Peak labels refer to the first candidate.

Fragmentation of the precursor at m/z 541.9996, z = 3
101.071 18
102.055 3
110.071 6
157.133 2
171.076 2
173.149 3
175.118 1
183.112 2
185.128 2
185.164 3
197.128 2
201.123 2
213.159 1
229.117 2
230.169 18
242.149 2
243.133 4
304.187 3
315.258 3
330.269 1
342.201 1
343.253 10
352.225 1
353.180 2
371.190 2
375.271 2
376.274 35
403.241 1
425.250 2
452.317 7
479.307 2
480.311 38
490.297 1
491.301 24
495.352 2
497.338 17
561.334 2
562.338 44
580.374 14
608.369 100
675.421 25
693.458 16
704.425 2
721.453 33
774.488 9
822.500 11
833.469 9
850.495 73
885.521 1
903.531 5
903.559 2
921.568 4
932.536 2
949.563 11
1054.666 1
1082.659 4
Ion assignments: 376.274: y(1), 491.301: y(2), 562.338: y(3), 675.421: y(4), 774.488: y(5), 903.531: y(6), 343.253: b(1), 480.311: b(2), 608.369: b(3), 721.453: b(4), 850.495: b(5), 949.563: b(6), 885.521: y(6)-H2O, 704.425: b(4)-NH3, 352.225: b(4)-H2O++, 833.469: b(5)-NH3, 932.536: b(6)-NH3, 315.258: a(1), 452.317: a(2), 580.374: a(3), 693.458: a(4), 822.500: a(5), 921.568: a(6), 157.133: int(LA-CO), 185.128: int(LA), 185.164: int(VL-CO), 201.123: int(EV-CO), 213.159: int(VL), 229.117: int(EV), 242.149: int(QL), 243.133: int(LE), 342.201: int(LEV), 353.180: int(QLE-H2O), 371.190: int(QLE), 101.071: imm(Q), 102.055: imm(E), 110.071: imm(H), 230.169: tag ion
Call: [+229.1629]-IHQLEVLADK[+229.1629]
Chance of being right: 99%
Mods: a TMT 6/10/11-plex tag on the N-terminus and a TMT 6/10/11-plex tag on K10 | Chemical formula: C68[13C]8H128N16[15N]2O20 | Precursor mass error: +0.5 ppm | Matched intensity: 92% | Bonds covered: 9 of 9 | Protein's organism: Nematostella vectensis | Order not fixed by the main ion series: none

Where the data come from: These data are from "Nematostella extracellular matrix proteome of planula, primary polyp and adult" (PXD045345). Species: Nematostella vectensis. The proteins had been digested by trypsin. The spectra were recorded on Q Exactive.